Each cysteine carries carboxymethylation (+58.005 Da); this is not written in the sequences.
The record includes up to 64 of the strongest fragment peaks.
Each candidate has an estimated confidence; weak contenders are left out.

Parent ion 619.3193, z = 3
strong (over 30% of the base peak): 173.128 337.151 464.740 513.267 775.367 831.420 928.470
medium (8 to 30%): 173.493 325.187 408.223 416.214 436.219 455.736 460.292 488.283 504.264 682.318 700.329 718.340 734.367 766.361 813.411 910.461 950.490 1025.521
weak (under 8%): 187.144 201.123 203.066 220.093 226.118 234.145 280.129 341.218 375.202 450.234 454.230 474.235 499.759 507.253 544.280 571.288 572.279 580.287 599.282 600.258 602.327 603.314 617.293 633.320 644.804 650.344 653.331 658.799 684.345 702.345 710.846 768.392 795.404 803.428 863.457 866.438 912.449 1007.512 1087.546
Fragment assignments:
173.128,internal LS-CO
201.123,internal LS
226.118,internal PQ
325.187,internal PQV
337.151,b3-H2O
416.214,y7++
436.219,b4-H2O
454.230,b4
455.736,y8-H2O++
464.740,y8++
504.264,y9-H2O++
513.267,y9++
599.282,b5-H2O
617.293,b5
633.320,y5
700.329,b6-H2O
718.340,b6
734.367,y6
803.428,a7
813.411,b7-H2O
831.420,b7
910.461,b8-H2O
928.470,b8
1007.512,b9-H2O
1025.521,b9
Interpretation: EPQVYTLPPPTEELSR [99%]
PTMs: none | Calculated mass: 1854.9363 Da | Error: -0.1 ppm | Explained intensity: 69% | Cleavages seen: 8 of 15 | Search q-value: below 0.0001 | Precursor neutral mass: 1854.936 Da | Order not fixed by the main ion series: E1-V4, E12-R16

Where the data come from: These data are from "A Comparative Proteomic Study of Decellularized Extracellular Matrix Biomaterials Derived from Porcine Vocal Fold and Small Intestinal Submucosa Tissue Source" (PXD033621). Taxon: Sus scrofa. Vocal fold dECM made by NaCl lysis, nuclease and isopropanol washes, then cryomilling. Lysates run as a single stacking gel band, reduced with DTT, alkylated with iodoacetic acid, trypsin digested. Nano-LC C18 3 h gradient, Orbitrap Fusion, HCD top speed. Recorded for this sample: material: vocal fold; treatment: native (not decellularized). Peptides were generated by digestion with trypsin. Data acquired on Orbitrap Fusion.